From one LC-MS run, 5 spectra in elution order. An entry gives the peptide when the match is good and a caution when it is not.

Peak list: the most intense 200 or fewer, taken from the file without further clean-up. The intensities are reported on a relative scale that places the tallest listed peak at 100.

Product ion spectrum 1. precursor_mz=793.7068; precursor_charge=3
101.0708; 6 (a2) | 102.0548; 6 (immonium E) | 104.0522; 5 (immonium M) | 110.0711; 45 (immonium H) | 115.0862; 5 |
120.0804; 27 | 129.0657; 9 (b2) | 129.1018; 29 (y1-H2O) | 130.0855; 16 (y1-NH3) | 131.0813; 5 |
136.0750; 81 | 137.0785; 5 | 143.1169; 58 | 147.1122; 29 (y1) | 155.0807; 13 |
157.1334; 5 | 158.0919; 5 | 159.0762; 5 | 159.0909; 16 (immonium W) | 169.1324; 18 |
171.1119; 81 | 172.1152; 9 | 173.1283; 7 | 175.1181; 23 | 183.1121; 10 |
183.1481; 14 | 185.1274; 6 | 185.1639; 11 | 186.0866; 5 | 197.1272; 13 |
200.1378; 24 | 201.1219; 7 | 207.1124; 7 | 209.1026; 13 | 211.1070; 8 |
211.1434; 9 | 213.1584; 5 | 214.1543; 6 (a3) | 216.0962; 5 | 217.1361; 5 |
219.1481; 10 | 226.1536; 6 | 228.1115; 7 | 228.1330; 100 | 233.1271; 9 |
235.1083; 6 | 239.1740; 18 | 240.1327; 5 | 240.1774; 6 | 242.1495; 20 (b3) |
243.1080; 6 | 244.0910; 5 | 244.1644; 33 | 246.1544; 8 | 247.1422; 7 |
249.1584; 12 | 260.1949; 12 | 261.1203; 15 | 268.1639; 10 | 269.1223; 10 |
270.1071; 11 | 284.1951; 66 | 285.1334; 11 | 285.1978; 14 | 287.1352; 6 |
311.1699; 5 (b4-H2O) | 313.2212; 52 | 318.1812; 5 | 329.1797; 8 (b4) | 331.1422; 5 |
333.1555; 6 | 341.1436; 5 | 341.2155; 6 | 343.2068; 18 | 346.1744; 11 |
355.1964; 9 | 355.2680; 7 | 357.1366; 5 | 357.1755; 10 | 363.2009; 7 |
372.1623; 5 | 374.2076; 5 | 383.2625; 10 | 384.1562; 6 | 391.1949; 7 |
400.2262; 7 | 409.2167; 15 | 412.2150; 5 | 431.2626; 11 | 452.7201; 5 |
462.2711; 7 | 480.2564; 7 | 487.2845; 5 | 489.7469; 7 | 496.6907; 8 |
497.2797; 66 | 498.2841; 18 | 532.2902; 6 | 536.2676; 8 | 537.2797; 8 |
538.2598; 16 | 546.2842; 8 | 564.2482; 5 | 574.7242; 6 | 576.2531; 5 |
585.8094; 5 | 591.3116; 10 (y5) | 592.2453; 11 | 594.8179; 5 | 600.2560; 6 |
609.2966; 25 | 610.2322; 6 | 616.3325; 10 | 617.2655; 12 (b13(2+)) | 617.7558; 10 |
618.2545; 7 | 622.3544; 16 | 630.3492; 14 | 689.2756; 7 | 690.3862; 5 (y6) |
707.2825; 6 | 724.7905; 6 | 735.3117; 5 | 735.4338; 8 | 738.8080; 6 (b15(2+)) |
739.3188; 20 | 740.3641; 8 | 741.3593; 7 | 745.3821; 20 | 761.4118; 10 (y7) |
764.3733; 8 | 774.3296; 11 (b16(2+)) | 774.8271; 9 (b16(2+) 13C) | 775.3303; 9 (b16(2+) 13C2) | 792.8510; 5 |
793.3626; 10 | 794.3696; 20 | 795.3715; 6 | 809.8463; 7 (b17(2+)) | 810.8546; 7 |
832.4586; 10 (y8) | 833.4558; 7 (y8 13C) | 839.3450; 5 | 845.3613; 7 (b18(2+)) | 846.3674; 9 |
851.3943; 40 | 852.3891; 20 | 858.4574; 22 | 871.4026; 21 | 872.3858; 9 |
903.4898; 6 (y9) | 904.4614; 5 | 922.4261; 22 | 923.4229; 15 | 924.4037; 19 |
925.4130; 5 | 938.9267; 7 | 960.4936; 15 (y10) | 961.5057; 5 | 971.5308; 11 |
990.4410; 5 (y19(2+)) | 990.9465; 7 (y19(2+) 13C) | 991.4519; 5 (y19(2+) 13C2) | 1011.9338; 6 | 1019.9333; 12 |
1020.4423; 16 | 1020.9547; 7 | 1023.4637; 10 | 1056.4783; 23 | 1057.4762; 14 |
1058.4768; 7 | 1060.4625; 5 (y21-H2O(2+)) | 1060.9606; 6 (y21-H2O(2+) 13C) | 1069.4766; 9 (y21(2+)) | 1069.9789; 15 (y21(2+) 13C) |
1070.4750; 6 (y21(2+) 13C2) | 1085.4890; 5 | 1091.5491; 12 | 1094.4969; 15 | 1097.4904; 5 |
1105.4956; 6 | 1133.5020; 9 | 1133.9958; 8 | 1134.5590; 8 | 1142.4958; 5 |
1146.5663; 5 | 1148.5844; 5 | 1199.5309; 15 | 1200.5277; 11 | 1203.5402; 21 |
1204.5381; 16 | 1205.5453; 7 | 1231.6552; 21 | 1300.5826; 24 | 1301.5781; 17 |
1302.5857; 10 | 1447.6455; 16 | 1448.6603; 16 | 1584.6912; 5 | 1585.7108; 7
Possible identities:
- AGISAGSHNHGEDWGAAAVE[+14.0157]MAVK	30%

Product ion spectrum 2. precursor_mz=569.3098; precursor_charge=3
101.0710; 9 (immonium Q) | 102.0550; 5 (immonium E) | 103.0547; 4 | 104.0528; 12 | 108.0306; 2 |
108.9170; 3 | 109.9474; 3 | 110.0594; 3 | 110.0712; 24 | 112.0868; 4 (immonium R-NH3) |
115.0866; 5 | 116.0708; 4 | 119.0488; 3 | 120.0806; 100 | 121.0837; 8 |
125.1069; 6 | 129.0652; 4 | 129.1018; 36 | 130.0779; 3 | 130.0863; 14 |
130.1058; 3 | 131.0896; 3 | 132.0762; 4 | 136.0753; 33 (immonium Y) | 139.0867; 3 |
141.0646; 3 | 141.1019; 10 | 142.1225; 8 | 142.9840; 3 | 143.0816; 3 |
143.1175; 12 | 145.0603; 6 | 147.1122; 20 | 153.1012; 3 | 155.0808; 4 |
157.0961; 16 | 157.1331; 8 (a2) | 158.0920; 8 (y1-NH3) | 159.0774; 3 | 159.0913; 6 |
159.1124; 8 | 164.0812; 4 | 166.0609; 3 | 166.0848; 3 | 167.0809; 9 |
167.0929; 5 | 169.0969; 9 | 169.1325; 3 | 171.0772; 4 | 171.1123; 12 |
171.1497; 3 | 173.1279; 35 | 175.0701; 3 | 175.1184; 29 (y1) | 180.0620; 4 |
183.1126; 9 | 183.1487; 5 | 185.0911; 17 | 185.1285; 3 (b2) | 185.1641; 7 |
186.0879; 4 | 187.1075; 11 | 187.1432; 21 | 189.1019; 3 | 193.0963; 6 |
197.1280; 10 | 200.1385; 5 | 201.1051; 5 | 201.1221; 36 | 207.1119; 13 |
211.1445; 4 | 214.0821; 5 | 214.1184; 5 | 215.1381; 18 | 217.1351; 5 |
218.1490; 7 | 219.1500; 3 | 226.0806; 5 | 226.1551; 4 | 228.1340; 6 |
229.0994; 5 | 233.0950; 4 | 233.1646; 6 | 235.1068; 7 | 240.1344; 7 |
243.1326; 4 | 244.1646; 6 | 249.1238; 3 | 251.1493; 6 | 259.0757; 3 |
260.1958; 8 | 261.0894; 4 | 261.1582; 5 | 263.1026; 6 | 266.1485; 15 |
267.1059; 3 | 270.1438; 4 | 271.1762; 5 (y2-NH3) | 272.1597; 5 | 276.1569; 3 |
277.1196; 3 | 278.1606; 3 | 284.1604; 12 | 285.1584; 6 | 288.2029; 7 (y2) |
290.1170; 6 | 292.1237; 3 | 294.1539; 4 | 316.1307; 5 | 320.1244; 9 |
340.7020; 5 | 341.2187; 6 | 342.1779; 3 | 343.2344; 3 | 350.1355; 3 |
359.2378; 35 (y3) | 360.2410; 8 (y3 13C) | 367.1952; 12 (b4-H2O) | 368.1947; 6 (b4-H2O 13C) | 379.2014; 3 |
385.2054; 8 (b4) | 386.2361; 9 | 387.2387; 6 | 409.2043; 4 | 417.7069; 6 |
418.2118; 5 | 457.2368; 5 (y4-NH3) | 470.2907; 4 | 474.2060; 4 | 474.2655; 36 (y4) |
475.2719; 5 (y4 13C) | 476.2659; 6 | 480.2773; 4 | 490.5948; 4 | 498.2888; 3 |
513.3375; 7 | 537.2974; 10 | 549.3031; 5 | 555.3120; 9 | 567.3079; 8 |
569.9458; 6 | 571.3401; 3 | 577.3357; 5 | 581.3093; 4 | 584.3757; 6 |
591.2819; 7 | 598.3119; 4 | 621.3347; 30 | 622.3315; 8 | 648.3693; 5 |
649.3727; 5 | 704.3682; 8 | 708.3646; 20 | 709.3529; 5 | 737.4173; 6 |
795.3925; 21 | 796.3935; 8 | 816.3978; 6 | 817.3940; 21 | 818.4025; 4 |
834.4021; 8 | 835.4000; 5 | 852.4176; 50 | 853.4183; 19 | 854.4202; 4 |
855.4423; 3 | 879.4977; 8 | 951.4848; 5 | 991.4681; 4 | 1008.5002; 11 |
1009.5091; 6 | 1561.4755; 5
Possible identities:
- LAAEGKSYQGVKDALR	20%
- AAAAAAAAM[+15.9949]TTPAKKSEK with an M+1 precursor	20%

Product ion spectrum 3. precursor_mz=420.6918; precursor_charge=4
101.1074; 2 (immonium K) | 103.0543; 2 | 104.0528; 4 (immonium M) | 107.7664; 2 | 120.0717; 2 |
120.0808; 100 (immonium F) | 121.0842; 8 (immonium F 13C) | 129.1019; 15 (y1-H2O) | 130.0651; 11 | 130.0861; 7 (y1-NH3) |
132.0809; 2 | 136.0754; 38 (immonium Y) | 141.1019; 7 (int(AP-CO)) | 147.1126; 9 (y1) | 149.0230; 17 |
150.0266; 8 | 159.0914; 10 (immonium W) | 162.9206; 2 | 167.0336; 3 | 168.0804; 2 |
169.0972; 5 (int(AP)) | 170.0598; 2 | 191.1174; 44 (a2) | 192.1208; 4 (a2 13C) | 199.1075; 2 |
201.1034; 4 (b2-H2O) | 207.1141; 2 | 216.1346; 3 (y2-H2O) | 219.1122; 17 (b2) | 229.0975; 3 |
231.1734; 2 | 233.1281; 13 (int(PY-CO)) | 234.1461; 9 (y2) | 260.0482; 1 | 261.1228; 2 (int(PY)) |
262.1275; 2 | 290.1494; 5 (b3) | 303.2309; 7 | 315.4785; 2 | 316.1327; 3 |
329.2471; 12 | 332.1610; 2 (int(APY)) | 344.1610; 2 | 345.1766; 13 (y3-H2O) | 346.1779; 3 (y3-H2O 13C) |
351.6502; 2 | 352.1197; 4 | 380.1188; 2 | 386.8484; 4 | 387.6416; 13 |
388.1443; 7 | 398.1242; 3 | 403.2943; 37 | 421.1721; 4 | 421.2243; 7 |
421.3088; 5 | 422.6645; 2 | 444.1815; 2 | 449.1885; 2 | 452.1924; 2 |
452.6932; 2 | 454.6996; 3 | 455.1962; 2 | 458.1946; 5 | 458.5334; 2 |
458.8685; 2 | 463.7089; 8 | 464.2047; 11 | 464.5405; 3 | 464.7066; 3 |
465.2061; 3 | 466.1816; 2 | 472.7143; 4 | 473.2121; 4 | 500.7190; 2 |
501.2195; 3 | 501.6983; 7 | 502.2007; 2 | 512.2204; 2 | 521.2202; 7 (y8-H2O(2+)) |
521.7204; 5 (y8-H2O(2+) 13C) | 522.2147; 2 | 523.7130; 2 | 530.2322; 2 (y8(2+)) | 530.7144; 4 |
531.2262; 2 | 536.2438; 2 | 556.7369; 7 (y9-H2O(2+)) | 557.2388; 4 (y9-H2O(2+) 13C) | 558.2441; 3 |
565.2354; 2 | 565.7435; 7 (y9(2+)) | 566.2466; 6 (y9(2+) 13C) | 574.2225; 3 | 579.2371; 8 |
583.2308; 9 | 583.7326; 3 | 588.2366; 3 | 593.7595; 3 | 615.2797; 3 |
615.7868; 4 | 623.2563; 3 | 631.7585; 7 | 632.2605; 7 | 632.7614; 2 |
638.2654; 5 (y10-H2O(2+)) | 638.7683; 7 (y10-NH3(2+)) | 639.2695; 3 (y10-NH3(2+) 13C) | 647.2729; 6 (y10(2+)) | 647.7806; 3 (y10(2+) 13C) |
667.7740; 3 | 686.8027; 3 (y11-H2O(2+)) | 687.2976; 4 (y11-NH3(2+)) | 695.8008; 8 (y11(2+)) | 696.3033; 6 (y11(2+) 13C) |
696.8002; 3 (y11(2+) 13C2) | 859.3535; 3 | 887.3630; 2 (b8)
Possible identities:
- AFAPYADLIWMESK plus a calcium ion in place of two protons (+37.947 Da), site not determined	90%
Source protein: Isocitrate lyase (DASC09_003340, A0AAV5QE71); Position in protein: 391-404

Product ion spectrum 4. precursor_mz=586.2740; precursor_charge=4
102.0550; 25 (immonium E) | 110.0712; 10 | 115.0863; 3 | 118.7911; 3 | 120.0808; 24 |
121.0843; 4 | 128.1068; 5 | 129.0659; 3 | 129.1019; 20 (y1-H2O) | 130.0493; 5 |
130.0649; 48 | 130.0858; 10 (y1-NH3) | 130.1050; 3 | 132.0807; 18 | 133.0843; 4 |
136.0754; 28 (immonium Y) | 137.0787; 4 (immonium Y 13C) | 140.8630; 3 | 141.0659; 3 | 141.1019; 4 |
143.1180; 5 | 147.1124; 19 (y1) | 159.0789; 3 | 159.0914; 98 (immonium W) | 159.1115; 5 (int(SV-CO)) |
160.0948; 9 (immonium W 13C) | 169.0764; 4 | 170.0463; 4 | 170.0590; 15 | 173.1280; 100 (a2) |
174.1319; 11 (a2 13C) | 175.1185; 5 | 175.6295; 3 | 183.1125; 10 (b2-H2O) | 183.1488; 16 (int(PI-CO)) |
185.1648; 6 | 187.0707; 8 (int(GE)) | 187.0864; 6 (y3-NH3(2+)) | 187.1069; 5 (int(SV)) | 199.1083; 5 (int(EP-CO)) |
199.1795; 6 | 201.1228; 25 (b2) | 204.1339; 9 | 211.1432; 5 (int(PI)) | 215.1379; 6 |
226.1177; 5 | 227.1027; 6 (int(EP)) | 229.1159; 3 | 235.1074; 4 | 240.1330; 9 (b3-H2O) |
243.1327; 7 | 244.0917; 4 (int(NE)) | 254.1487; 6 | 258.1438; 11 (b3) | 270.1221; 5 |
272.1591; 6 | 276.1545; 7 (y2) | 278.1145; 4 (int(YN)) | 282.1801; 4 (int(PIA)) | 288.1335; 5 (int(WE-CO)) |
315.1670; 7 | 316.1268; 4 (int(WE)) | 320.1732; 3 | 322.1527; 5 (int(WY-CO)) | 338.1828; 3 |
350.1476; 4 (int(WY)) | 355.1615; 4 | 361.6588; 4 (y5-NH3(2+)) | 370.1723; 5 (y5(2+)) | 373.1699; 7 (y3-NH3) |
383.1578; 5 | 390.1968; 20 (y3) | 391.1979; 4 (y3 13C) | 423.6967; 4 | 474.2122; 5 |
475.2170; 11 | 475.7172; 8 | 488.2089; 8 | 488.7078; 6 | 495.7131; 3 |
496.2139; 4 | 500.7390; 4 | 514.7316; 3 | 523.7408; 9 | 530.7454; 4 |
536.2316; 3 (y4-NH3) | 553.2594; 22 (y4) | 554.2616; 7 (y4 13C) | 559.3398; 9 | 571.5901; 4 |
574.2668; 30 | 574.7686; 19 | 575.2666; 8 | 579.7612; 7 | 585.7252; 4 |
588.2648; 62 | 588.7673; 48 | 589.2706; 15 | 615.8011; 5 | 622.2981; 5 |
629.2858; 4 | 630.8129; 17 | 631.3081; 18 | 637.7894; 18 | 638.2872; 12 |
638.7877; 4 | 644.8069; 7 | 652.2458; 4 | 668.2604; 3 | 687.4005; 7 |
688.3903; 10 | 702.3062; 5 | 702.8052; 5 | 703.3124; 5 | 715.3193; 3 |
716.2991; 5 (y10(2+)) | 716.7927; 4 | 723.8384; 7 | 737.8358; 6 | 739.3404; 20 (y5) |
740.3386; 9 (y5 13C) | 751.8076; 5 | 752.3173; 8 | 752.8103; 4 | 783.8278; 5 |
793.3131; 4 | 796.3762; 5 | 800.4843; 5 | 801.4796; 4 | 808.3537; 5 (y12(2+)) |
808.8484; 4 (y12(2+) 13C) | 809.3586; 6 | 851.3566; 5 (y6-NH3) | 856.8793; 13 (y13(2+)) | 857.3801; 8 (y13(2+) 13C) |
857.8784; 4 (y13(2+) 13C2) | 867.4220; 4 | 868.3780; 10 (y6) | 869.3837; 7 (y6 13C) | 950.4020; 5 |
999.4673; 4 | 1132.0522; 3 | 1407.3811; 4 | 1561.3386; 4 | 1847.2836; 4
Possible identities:
- SLGSVGEPIAPEIWEWYNEK + a potassium ion in place of a proton (+37.956 Da) (site open)	90%
Source protein: Acetyl-coenzyme A synthetase (DASC09_062050, A0AAV5QWG8); Position in protein: 394-413

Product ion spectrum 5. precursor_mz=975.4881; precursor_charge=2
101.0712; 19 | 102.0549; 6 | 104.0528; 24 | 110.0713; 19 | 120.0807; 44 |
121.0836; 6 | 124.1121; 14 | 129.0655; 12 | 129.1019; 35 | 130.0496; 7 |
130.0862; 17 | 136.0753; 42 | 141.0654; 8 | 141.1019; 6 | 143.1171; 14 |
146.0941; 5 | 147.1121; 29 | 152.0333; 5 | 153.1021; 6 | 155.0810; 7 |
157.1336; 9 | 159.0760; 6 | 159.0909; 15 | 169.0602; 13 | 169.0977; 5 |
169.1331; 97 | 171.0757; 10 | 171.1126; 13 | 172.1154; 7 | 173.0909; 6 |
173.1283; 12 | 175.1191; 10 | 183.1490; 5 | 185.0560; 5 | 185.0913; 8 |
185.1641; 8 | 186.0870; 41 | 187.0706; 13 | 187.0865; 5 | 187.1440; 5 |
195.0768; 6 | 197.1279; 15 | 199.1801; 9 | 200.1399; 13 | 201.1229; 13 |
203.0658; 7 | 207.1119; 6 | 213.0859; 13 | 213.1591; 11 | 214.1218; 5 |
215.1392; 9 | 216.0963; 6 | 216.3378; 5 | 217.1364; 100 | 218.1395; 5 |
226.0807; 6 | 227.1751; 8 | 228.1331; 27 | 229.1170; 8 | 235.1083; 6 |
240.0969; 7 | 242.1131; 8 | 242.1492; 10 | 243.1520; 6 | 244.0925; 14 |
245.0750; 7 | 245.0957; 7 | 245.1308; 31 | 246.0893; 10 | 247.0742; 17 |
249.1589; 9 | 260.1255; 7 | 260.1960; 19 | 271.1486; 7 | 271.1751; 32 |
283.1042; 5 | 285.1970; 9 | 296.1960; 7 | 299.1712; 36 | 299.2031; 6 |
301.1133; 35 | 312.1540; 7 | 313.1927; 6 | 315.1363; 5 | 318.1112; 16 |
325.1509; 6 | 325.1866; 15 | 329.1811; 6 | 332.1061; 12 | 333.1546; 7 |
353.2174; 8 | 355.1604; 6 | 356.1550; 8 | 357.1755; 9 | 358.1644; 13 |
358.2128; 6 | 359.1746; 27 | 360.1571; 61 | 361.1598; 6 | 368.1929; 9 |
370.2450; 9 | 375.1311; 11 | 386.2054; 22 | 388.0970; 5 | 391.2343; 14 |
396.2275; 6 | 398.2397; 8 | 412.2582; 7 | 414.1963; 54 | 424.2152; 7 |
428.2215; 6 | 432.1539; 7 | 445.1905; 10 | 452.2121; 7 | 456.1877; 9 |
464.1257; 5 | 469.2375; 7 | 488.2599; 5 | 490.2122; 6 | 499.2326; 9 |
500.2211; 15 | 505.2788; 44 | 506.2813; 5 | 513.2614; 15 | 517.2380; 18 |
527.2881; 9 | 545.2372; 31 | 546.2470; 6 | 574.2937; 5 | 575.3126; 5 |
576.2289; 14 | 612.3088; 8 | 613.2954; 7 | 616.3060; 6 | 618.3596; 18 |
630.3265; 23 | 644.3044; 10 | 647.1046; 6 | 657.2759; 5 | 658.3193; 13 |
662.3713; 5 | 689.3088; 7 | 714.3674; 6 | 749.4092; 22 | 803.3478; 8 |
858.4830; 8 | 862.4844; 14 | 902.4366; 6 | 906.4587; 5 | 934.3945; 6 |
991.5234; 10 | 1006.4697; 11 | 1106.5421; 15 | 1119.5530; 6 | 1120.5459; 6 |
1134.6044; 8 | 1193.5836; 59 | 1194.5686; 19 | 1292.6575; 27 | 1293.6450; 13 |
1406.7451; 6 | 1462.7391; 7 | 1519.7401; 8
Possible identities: unassigned

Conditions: Source species: Saccharomycopsis capsularis. Sample details: strain: NRRL Y-17639; genotype: tRNA-Leu(CAG) deletion; material: cells; medium: YPD agar; time: 3 days vegetative growth. Protein digestion was performed with trypsin. Acquisition: HCD on Q Exactive.